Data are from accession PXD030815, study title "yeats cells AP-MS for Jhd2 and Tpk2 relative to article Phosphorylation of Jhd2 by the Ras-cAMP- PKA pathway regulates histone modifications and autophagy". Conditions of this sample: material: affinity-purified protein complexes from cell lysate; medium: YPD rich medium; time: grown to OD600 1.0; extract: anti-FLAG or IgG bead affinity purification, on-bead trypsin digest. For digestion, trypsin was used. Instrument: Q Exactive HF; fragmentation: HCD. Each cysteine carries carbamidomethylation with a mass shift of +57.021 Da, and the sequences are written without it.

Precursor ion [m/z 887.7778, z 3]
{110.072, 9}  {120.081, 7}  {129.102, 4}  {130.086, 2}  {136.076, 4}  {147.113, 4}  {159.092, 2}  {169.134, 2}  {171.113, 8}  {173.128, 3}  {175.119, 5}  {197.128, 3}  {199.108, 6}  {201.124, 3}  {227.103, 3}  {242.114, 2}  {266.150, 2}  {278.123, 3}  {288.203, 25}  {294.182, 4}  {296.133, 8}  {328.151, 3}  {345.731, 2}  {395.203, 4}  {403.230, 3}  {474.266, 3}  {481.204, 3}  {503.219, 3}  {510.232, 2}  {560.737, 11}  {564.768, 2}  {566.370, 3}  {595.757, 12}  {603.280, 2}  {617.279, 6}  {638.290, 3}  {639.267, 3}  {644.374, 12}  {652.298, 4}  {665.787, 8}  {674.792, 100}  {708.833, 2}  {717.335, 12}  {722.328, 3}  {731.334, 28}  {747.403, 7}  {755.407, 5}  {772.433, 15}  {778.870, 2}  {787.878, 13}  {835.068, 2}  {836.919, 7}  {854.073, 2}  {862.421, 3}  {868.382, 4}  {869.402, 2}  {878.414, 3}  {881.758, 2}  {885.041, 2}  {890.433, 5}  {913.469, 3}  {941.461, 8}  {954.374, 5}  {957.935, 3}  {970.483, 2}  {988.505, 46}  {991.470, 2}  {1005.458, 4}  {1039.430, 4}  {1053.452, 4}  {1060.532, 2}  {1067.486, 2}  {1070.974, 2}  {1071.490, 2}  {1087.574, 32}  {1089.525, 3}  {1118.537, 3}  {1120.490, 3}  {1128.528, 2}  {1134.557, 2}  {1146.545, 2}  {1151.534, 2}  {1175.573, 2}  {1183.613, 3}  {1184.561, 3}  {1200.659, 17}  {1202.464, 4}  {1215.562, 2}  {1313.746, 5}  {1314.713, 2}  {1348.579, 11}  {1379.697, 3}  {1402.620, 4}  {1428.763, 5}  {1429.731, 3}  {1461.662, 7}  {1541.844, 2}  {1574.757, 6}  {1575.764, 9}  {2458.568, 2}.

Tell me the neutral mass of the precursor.
Multiplying (m/z − 1.00728) by 3 gives a neutral mass of 2660.312 Da.

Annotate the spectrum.
110.072 → imm. H
171.113 → internal-GL
173.128 → internal-VT-CO
175.119 → y1
201.124 → internal-VT
278.123 → b3-H2O
288.203 → y2
294.182 → y5^2
296.133 → b3
395.203 → b4
403.230 → y3
474.266 → y4
481.204 → internal-HDLD
503.219 → b9^2
510.232 → b5
560.737 → b10^2
617.279 → b11^2
638.290 → b6
644.374 → y6
665.787 → b12-H2O^2
674.792 → b12^2
722.328 → b13-H2O^2
731.334 → b13^2
755.407 → y7-NH3
772.433 → y7
778.870 → b14-H2O^2
787.878 → b14^2
868.382 → b8
988.505 → y9
1087.574 → y10
1200.659 → y11
1313.746 → y12
1348.579 → b12
1428.763 → y13
1461.662 → b13
1541.844 → y14
1574.757 → b14
1575.764 → b14+i

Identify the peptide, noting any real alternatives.
* ASHVDQTEHDLDILVTDQGLADLR	99%

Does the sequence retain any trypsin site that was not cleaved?
No site was missed.